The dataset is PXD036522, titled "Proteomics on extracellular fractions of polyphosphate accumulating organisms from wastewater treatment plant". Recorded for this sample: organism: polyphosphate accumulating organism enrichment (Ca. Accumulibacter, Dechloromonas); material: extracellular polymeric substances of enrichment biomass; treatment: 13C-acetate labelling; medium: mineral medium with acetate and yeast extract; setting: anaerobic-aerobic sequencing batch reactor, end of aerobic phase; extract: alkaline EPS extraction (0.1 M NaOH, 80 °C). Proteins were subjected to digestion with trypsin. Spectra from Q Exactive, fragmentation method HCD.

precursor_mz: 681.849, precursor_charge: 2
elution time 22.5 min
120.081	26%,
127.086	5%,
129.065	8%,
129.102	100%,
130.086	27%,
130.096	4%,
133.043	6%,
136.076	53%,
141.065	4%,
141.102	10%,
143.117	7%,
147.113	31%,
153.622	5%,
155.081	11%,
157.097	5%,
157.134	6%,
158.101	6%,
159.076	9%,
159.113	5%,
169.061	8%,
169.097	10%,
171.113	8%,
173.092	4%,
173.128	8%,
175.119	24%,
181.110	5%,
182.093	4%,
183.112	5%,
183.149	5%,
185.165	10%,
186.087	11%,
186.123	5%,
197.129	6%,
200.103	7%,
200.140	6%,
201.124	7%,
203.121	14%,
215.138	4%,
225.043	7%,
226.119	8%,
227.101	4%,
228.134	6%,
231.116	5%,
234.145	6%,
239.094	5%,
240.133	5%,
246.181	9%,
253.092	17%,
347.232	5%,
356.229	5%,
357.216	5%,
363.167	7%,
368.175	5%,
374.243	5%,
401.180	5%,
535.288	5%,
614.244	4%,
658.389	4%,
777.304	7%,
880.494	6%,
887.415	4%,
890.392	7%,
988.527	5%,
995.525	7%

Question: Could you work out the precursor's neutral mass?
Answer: 1361.683 Da, from (m/z − 1.00728) × 2.

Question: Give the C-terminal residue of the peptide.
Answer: Lysine, K.

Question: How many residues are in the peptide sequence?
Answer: The peptide is 11 residues long.

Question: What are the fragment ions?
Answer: 147.113 y1; 246.181 y2; 374.243 y3; 880.494 y7; 995.525 y8; 231.116 b2; 368.175 b3; 614.244 b5; 777.304 b6; 890.392 b7; 129.102 y1-H2O; 130.086 y1-NH3; 356.229 y3-H2O; 357.216 y3-NH3; 203.121 a2; 136.076 imm Y

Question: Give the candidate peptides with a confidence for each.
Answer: MVHDMYLVQVK
Certainty: near certain